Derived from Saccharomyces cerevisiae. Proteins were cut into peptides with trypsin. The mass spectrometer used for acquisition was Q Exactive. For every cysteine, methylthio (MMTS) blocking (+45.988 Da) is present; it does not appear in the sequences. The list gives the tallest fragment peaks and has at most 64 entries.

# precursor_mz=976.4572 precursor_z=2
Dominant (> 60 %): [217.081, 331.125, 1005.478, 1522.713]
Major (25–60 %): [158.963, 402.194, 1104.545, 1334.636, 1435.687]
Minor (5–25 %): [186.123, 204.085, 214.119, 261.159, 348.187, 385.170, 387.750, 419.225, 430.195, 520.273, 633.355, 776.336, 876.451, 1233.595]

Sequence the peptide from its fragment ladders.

Since the precursor at m/z 976.4572 has charge 2+, its neutral mass is 1950.900 Da.

Beginning at water plus a proton (19.018), read the y ions from the C-terminus:
y2 261.159: +242.141 = a gap that may be E + L/I, or K + N (this step gives no order)
y3 348.187: +87.028 = S
y4 419.225: +71.038 = A
y5 520.273: +101.048 = T
y6 633.355: +113.082 = L/I
y8 876.451: +243.096 = a gap that may be D + Q, or E + N, or G + W (this step gives no order)
y9 1005.478: +129.027 = E
y10 1104.545: +99.067 = V
y11 1233.595: +129.050 = E
y12 1334.636: +101.041 = T
y13 1435.687: +101.051 = T
y14 1522.713: +87.026 = S
How far from the last y ion to MH+? 429.19 = an open gap

Start at 1.007 (a proton) and follow the b series from the N-terminus:
b2 217.081: +216.074 = a gap that may be D + T, or E + S (this step gives no order)
b3 331.125: +114.044 = N
b4 430.195: +99.070 = V

Together the steps give [gap 216.074]NVSTTEVE[gap 243.096]LTAS[gap 242.141], with each open stretch written as its mass. Any L could be I.

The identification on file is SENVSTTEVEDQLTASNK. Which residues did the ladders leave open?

216.074 Da is SE, whose residues add up to 216.075.
243.096 Da is DQ, whose residues add up to 243.086.
242.141 Da is NK, whose residues add up to 242.138.
The peptide's calculated mass is 1950.902 Da.

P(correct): 0.99
Peak annotations:
  331.125 b3+
  1522.713 y14+
  217.081 b2+
  1005.478 y9+
  1334.636 y12+
  1435.687 y13+
  1104.545 y10+
  402.194 y4-NH3+
  633.355 y6+
  520.273 y5+
  419.225 y4+
  876.451 y8+
  348.187 y3+
  1233.595 y11+
  186.123 int NV-CO
  430.195 b4+
  214.119 int NV
  261.159 y2+